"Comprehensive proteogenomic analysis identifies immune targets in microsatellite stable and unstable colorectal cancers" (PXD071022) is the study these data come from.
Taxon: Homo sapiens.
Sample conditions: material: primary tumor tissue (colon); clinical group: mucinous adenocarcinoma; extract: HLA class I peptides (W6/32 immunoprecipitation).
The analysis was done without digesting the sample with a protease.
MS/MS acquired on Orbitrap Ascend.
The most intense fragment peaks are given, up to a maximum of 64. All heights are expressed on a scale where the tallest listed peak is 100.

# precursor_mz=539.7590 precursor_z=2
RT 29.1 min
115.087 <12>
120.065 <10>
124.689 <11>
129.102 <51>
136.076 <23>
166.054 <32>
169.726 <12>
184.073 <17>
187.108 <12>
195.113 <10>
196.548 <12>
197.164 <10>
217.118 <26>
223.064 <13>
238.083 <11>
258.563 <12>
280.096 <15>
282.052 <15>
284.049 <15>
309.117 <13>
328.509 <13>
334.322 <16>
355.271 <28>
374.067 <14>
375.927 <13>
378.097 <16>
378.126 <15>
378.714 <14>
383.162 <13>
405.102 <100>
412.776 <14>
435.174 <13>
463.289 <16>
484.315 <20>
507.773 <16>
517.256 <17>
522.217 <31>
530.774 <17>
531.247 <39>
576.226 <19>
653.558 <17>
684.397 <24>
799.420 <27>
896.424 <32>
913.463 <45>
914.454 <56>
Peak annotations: 166.05 [y1 +M(+15.99)] | 280.10 [y2 +N] | 355.27 [b3 +KLI] | 484.32 [b4 +E] | 684.40 [b6 +AE] | 799.42 [b7 +D] | 913.46 [b8 +N] | 378.10 [y3-NH3] | 531.25 [precursor-NH3²⁺]
Assignment: KLIEAEDNM(+15.99) [confident, 99%]
Mods: oxidation on M9
Molecular formula: C44H75N11O18S
Mass error: +2.1 ppm
Bond coverage: 5 of 8
Order not fixed by the main ion series: K1-I3, A5-E6